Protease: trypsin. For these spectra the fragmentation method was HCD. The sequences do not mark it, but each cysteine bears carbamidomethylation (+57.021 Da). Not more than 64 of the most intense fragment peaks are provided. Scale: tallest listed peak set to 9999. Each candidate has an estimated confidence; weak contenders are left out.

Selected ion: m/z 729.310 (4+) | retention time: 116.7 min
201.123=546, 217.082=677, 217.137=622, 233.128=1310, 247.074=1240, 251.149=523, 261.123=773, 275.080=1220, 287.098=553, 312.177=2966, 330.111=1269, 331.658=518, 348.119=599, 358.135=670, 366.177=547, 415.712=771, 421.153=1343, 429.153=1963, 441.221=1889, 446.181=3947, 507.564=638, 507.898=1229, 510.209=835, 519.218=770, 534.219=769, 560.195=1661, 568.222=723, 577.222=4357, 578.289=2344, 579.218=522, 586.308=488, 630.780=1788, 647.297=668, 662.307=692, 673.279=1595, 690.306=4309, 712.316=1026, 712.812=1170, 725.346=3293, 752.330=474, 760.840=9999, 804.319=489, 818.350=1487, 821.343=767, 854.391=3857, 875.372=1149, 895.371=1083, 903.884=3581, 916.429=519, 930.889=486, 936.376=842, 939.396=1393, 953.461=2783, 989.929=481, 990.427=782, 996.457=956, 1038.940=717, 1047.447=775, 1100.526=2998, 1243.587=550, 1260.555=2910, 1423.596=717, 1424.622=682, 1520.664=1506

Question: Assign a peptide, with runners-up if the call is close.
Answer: (carb)-NCKMIMDTAGNDPYCFVEFHEHR
Match confidence: confident, 99%

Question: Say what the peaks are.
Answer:
- internal-DT, 217.082
- internal-PY-CO, 233.128
- internal-MD, 247.074
- internal-PY, 261.123
- internal-GND, 287.098
- y2, 312.177
- internal-MDT-H2O, 330.111
- internal-MDT, 348.119
- internal-AGND, 358.135
- internal-PYC, 421.153
- b3-NH3, 429.153
- y3, 441.221
- b3, 446.181
- y11³⁺, 507.564
- b8-H2O²⁺, 510.209
- b8²⁺, 519.218
- b4-NH3, 560.195
- internal-PYCF, 568.222
- b4, 577.222
- y4, 578.289
- y9²⁺, 630.780
- a5, 662.307
- b5-NH3, 673.279
- b5, 690.306
- y10²⁺, 712.316
- y10²⁺ 13C, 712.812
- y5, 725.346
- y11-NH3²⁺, 752.330
- y11²⁺, 760.840
- b6-NH3, 804.319
- y12²⁺, 818.350
- b6, 821.343
- y6, 854.391
- y13²⁺, 875.372
- y14-NH3²⁺, 895.371
- y14²⁺, 903.884
- y15-NH3²⁺, 930.889
- b7, 936.376
- y15²⁺, 939.396
- y7, 953.461
- y16²⁺, 989.929
- y16²⁺ 13C, 990.427
- y17-NH3²⁺, 1038.940
- y17²⁺, 1047.447
- y8, 1100.526
- y9, 1260.555
- y10, 1423.596
- y11, 1520.664